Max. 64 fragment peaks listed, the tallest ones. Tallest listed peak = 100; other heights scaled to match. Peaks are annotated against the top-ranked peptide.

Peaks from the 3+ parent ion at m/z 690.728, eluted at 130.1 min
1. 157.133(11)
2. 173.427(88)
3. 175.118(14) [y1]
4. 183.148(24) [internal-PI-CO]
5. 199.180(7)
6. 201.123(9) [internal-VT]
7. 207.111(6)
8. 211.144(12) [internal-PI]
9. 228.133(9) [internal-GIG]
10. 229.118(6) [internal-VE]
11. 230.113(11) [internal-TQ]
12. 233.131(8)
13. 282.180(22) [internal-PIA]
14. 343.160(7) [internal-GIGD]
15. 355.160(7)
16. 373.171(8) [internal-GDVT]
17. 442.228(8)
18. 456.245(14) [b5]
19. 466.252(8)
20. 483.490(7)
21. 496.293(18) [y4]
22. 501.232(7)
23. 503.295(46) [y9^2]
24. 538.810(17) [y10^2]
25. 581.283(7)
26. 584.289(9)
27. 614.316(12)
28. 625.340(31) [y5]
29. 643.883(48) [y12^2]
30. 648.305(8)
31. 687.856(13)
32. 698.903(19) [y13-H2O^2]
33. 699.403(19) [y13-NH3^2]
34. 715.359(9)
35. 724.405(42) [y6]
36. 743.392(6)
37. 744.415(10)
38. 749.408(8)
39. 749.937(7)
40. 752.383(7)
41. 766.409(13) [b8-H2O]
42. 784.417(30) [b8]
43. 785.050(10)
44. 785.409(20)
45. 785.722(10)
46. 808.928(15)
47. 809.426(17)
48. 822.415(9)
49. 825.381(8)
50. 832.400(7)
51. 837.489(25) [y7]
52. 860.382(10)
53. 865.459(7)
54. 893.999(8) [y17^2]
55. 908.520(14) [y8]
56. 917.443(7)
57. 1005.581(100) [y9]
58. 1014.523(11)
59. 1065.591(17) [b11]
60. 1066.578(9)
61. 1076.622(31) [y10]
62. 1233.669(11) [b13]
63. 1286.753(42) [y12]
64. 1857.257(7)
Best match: LGIGDVTQPIAPAIVEALHR
Probability correct: 99%
Modified residues: none
Formula: C93H156N26O27
Cleavages seen: 11 of 19
Taxon: [Clostridium] asparagiforme
Precursor neutral mass: 2069.162 Da
Residues the ladder does not order: L1-I3, G4-D5, V6-Q8, P9-I10, A17-H19

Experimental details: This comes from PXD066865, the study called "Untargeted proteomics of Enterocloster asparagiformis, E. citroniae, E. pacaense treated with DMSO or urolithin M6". Cleavage enzyme: trypsin. The instrument was Orbitrap Fusion.